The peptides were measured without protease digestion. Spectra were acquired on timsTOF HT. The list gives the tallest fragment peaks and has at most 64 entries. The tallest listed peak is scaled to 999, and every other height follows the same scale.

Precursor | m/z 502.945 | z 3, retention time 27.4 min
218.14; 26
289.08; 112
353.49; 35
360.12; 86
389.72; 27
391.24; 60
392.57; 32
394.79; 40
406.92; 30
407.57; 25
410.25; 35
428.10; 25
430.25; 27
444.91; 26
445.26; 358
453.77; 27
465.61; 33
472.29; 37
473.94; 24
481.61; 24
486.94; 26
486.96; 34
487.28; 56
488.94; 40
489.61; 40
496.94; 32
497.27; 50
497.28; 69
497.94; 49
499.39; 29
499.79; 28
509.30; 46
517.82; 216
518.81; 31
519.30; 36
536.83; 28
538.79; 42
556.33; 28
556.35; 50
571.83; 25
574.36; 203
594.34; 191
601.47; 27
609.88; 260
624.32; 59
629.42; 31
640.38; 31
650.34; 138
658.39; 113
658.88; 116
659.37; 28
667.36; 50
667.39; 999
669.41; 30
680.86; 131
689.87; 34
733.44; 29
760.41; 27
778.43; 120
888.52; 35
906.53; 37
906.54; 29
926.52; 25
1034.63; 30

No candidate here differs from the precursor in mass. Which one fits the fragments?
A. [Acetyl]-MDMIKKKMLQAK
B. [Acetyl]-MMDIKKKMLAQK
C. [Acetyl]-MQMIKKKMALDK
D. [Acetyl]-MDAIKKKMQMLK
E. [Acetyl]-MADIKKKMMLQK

Answer: D
Matching the b and y ions to the spectrum gives 4 for A, 2 for B, 2 for C, 16 for D and 12 for E.

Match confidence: 99%
Explained peaks: 289.08 is b2 | 360.12 is b3 | 389.72 is y6^2 | 391.24 is y3 | 406.92 is y10^3 | 445.26 is y7-NH3^2 | 453.77 is y7^2 | 496.94 is precursor-H2O^3 | 497.27 is precursor-NH3^3 | 509.30 is y8-NH3^2 | 517.82 is y8^2 | 519.30 is y4 | 574.36 is y9^2 | 609.88 is y10^2 | 624.32 is b10^2 | 650.34 is y5 | 658.39 is y11-H2O^2 | 658.88 is y11-NH3^2 | 667.39 is y11^2 | 680.86 is b11^2 | 778.43 is y6 | 906.53 is y7 | 1034.63 is y8